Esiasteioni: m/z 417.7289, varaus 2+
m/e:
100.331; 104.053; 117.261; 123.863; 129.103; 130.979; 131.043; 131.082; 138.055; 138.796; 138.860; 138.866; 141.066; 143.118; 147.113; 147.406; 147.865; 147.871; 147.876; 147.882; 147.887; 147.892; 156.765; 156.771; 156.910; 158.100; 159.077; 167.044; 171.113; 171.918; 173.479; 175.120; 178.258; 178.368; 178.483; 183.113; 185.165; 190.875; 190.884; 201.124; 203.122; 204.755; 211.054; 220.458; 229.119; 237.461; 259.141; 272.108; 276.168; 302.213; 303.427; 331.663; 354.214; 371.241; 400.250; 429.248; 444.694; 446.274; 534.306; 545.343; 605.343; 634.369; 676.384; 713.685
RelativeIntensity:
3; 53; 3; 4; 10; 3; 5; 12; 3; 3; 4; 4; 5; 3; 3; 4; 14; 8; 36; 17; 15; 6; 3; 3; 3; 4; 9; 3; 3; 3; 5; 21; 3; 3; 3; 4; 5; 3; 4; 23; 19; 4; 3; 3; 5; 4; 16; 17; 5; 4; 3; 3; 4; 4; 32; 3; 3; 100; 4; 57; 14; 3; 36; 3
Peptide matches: {"GTMVGITR": 0.98}
Molecular formula: C34H63N11O11S
Mass error: +0.4 ppm
Intensity explained: 51%
Taxon: Nitratidesulfovibrio vulgaris
Matched peaks: 175.12 (y1), 276.17 (y2), 446.27 (y4), 545.34 (y5), 676.38 (y6), 159.08 (b2), 259.14 (y2-17), 371.24 (y3-18), 429.25 (y4-17), 141.07 (b2-18), 272.11 (b3-18), 131.08 (a2), 143.12 (int(GI-28)), 171.11 (int(GI)), 104.05 (immonium M)

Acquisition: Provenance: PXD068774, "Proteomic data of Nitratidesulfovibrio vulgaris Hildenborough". The analysed material came from Nitratidesulfovibrio vulgaris str. Hildenborough. Sample conditions: strain: Hildenborough DSM 644; material: whole cell pellet; treatment: no sulfamethoxazole; dose: 0 µM; medium: hydrogen, acetate, sulfate; time: day 31, late stationary phase; extract: tryptic digest of crude extract. The proteins had been digested by trypsin. For these measurements the instrument was Orbitrap Fusion and fragmentation was done by HCD.